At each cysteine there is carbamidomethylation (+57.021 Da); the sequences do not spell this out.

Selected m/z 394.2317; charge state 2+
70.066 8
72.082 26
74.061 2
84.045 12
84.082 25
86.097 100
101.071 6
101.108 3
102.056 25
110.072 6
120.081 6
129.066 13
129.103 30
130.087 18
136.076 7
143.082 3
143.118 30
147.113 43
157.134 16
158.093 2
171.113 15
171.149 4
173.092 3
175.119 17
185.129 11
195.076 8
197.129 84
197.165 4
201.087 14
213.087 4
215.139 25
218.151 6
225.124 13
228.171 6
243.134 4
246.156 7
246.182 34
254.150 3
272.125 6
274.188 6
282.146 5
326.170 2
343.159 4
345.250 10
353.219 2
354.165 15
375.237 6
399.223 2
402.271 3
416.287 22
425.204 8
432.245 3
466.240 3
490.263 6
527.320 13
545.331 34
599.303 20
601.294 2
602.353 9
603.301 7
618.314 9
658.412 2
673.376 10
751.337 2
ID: EIEAVVK
Match confidence: secure, 99%
PTMs: none | Precursor error: +0.2 ppm | Explained intensity: 62% | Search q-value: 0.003
Annotation:
72.08: Imm-V
84.05: Imm-E-H2O
84.08: Imm-K-NH3
86.10: Imm-L/I
101.11: Imm-K
102.06: a1
129.10: y1-H2O
130.09: y1-NH3
143.12: internal AV-CO
147.11: y1
171.11: internal AV
173.09: internal EA-CO
201.09: internal EA
215.14: a2
225.12: b2-H2O
228.17: y2-H2O
243.13: b2
246.18: y2
345.25: y3
354.17: b3-H2O
399.22: internal EAVV
416.29: y4
425.20: b4-H2O
527.32: y5-H2O
545.33: y5
658.41: y6

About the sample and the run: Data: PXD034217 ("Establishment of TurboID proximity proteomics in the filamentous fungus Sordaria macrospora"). Derived from Sordaria macrospora. The sample: material: mycelium; medium: Sordaria Westergaard's medium with 50 nM biotin and 40 mg/L arginine; time: 4 days growth; treatment: biotin boost 10 µM, 30 min; extract: biotin affinity purification (Strep-Tactin). Digested with trypsin. For these measurements the instrument was Q Exactive HF. Fragment m/z values are singly charged equivalents where a charge could be assigned, and as recorded otherwise.